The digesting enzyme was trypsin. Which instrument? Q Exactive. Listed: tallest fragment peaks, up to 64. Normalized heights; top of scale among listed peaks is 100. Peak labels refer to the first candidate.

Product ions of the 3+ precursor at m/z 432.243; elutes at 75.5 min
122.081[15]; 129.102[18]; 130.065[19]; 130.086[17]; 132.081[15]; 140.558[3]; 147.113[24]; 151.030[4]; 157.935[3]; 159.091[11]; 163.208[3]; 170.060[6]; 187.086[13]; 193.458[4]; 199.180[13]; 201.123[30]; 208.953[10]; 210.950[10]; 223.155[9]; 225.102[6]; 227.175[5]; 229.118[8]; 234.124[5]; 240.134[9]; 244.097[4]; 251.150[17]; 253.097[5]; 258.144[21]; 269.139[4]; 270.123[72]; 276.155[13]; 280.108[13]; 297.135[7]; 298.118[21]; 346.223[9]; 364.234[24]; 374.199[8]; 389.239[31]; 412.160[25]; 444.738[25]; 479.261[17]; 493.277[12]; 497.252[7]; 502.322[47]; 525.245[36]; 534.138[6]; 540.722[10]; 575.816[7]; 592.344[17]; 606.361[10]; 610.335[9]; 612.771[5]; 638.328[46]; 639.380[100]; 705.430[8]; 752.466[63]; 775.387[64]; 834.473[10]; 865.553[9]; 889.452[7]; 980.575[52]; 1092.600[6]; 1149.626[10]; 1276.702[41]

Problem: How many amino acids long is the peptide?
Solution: It has 10 residues.

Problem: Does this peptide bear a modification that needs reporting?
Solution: Negative.

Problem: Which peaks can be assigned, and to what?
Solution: 147.113 = y1+ +K, 276.155 = y2+ +E, 389.239 = y3+ +L, 502.322 = y4+ +L, 639.380 = y5+ +H, 752.466 = y6+ +L, 865.553 = y7+ +L, 980.575 = y8+ +D, 129.102 = y1-H2O+, 130.086 = y1-NH3+, 258.144 = y2-H2O+, 1149.626 = y9-NH3+, 297.135 = b2-H2O+, 298.118 = b2-NH3+, 412.160 = b3-H2O+, 525.245 = b4-H2O+, 638.328 = b5-H2O+, 775.387 = b6-H2O+, 889.452 = b7-NH3+, 444.738 = b7-H2O++, 199.180 = int(LL-CO), 201.123 = int(DL-CO), 223.155 = int(LH-CO), 227.175 = int(LL), 229.118 = int(DL), 251.150 = int(LH), 364.234 = int(LLH), 479.261 = int(DLLH), 493.277 = int(HLLE), 159.091 = W immonium

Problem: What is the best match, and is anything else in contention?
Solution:
* QWDLLHLLEK: 99%